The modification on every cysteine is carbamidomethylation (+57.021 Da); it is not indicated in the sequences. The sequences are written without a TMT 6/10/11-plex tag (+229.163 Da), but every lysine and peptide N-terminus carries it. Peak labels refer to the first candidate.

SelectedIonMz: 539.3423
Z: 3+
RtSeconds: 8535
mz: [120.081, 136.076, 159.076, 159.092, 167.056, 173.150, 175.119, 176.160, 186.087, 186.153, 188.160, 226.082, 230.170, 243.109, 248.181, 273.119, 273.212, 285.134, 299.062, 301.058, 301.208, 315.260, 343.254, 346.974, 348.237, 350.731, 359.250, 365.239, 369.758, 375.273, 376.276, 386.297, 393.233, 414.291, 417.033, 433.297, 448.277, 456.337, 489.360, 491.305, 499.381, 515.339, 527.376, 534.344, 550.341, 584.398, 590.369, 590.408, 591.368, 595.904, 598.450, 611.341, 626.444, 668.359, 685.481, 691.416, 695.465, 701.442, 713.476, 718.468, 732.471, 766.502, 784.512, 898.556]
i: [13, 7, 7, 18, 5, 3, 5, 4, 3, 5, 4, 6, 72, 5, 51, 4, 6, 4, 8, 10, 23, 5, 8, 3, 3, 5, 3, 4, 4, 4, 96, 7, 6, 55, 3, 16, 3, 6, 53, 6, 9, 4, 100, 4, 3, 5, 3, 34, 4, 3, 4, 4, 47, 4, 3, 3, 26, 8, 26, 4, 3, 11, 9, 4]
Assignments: [(527.376, "b(3)"), (376.276, "y(1)"), (230.170, "whole tag"), (414.291, "b(2)"), (489.360, "y(2)"), (626.444, "b(4)"), (590.408, "y(3)"), (713.476, "b(5)"), (695.465, "b(5)-H2O"), (301.208, "b(1)"), (766.502, "b(6)-H2O"), (499.381, "a(3)"), (784.512, "b(6)"), (701.442, "y(4)-NH3"), (386.297, "a(2)"), (159.076, "SA internal"), (273.212, "a(1)"), (243.109, "NQ internal"), (350.731, "y(4)-H2O++"), (598.450, "a(4)"), (898.556, "b(7)"), (273.119, "SAN internal"), (718.468, "y(4)"), (186.087, "AN internal"), (685.481, "a(5)"), (359.250, "y(1)-NH3")]
Possible peptides:
  ALLVSANQTLK	99%
Theoretical neutral mass: 1615.0074 Da
Mass error: -1.5 ppm
Matched intensity: 71%
Cleavages seen: 10 of 10
Order not fixed by the main ion series: none

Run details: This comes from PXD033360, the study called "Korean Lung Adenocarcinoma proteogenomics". The sample was taken from Homo sapiens. Sample details: material: lung tissue; clinical group: never-smoker lung adenocarcinoma without EGFR or ALK alteration; extract: tryptic peptides, high-pH reversed-phase fraction, global proteome; fraction: 4. Enzymatic digestion was performed using trypsin. Data were collected with HCD fragmentation on Q Exactive.